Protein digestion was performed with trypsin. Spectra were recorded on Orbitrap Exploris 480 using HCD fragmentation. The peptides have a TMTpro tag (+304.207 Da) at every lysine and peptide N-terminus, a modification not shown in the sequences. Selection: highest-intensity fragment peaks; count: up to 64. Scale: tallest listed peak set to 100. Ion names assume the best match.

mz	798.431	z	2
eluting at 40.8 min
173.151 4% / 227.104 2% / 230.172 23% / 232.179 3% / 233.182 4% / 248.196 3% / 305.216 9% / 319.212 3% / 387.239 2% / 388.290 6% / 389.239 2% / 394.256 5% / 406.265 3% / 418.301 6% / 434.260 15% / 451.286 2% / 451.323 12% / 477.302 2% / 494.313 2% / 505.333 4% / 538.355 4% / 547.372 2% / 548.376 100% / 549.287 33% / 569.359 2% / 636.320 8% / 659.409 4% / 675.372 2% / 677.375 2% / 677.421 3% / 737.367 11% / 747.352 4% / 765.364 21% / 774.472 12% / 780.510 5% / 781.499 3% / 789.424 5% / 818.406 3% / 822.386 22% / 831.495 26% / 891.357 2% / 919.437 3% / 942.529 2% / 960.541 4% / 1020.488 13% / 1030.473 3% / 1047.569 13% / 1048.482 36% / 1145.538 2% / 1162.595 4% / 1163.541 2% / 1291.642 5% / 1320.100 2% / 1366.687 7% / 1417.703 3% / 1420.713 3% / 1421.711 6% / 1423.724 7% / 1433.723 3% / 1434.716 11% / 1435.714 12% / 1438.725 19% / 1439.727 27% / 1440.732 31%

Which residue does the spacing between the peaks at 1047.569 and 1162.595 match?
The spacing comes out at 115.026. That corresponds to aspartate (D), residue mass 115.027.

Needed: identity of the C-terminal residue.
K, that is, lysine.

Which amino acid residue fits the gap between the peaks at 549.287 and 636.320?
The residue mass of serine (S) is 87.032, which matches the gap of 87.033.

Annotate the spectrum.
- 548.376: y2
- 1048.482: b7
- 549.287: b2
- 831.495: y5
- 822.386: b5
- 765.364: b4
- 434.260: b1
- 1047.569: y7
- 1020.488: a7
- 451.323: y1
- 774.472: y4
- 737.367: a4
- 305.216: tag ion
- 636.320: b3
- 789.424: precursor-H2O++
- 659.409: y3-H2O
- 960.541: y6
- 1162.595: y8
- 747.352: b4-H2O
- 919.437: b6
- 1030.473: b7-H2O
- 406.265: a1
- 677.421: y3
- 942.529: y6-H2O
- 1145.538: b8
- 227.104: internal-PE

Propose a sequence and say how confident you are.
EDSEGPEPK (very high, 99%)

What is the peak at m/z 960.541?
The ion y6 accounts for m/z 960.541: the last 6 residues (EGPEPK), charge 1+.